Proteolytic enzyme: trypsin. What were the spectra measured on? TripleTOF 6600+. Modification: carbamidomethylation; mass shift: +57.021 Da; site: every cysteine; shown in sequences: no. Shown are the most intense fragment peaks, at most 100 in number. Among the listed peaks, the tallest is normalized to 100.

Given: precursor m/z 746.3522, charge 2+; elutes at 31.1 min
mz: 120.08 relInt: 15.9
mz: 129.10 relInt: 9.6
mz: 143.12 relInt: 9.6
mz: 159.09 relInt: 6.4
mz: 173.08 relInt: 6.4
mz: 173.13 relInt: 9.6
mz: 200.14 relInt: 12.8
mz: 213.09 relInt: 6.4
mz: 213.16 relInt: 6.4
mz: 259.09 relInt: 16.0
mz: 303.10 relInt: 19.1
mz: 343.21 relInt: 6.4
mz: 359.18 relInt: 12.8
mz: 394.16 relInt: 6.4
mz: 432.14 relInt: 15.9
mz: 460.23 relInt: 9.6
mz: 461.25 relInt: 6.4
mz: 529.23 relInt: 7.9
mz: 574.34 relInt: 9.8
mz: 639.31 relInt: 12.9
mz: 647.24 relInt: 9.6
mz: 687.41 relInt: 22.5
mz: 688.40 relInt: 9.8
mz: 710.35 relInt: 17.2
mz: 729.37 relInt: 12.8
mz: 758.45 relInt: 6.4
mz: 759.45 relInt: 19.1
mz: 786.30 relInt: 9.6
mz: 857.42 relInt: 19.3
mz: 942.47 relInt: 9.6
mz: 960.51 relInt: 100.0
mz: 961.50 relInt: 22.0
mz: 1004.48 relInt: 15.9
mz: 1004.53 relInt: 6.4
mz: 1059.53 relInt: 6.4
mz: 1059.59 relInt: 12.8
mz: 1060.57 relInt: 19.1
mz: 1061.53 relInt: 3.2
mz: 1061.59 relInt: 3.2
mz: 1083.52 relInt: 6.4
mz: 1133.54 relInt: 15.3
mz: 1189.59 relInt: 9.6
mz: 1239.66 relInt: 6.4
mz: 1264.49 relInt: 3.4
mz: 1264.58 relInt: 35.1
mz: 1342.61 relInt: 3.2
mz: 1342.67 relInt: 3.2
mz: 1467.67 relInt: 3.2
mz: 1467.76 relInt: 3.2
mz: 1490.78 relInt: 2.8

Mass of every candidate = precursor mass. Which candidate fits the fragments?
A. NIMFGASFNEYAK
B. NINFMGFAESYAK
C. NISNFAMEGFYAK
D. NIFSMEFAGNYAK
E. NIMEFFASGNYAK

Candidate E. Ion matches (b and y): 3 for A, 1 for B, 1 for C, 1 for D and 7 for E.

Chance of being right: 0.99
Ions assigned: 120.08 = imm F, 200.14 = a2, 359.18 = b3, 639.31 = y6, 710.35 = y7, 857.42 = y8, 1004.48 = y9, 1133.54 = y10, 1264.58 = y11